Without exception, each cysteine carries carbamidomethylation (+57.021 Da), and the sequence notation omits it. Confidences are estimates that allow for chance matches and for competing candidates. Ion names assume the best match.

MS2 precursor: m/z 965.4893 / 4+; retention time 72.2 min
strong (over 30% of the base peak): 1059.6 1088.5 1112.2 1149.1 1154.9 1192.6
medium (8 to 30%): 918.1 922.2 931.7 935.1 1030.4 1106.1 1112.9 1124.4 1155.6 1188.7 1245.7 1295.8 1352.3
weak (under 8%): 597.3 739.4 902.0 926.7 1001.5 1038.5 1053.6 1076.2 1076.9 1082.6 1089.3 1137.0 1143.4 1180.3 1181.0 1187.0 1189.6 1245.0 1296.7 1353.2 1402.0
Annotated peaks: 1088.5 y30^3; 1112.2 y31^3; 1154.9 y32^3; 1192.6 y33^3; 1149.1 b23^2; 1059.6 y29^3; 1124.4 y20^2 or b32^3; 1030.4 y28^3; 1188.7 y21^2; 1295.8 y23^2; 1352.3 y24^2; 1106.1 y31-H2O^3; 931.7 y16^2; 935.1 y25^3; 1402.0 y25^2; 1001.5 y27^3; 1245.0 y22^2; 597.3 b6; 739.4 y6; 902.0 y24^3
Sequences that fit:
1. GVQIQASSSQAVLTLEGDNVGELDKAMQHISYLNSR (prob. 90%)
PTMs: none
Calculated mass: 3857.9218 Da
Share of listed intensity explained: 78%
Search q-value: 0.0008
Species: Mus musculus

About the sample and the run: The study's record names Mus musculus and Rattus norvegicus. Protease: trypsin. Fragment m/z values are accurate only to about 0.5.